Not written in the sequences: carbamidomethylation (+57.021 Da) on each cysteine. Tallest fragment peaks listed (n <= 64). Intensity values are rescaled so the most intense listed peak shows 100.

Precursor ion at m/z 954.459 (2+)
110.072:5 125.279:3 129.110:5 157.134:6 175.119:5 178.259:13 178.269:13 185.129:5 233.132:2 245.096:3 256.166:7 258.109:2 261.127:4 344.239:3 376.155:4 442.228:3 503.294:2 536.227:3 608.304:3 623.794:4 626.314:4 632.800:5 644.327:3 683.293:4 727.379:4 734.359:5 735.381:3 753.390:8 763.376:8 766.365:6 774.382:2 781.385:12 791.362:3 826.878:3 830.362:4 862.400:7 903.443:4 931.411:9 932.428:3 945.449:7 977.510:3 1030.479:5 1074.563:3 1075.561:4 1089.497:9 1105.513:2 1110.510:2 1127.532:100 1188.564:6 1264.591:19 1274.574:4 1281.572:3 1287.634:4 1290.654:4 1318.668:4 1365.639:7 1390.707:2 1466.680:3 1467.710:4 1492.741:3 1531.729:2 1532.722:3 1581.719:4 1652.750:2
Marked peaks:
ion	m/z
y1+	175.119
y5+	536.227
y6+	683.293
y7+	830.362
y8+	931.411
y9+	1030.479
y10+	1127.532
y11+	1264.591
y11++	632.800
y12+	1365.639
y13+	1466.680
y14+	1581.719
y14++	791.362
y15+	1652.750
y15++	826.878
y16++	862.400
b2+	185.129
b3+	256.166
b5+	442.228
b7+	644.327
b8+	781.385
b10+	977.510
b14+	1532.722
y10-NH3+	1110.510
y11-H2O++	623.794
b7-H2O+	626.314
b8-H2O+	763.376
a2+	157.134
a8+	753.390
parent-H2O++	945.449
int(AAD)	258.109
imm H	110.072
Proposed peptide: AIAADTTHPVTFFCGGSR [0.99]
PTMs: only the fixed ones
Calculated monoisotopic mass: 1906.8996 Da
Share of listed intensity explained: 67%
Backbone bonds with an ion: 14 of 17
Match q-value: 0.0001
From protein: Hypothetical conserved protein (RHE_PE00137, Q2K0C9)
Taxon: Rhizobium etli
Neutral mass: 1906.903 Da
Stretches of unproven order: A1-I2, G15-S17

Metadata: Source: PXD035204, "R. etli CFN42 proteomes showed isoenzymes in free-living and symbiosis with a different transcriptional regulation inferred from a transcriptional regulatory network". The origin of the sample is Rhizobium etli CFN 42. Experimental condition: strain: CFN42; material: free-living cells; setting: free-living culture; time: 6 h growth; medium: minimal medium with ammonium chloride and succinate. The peptides result from digestion with trypsin. The mass spectrometer used was LTQ, with HCD as the fragmentation method.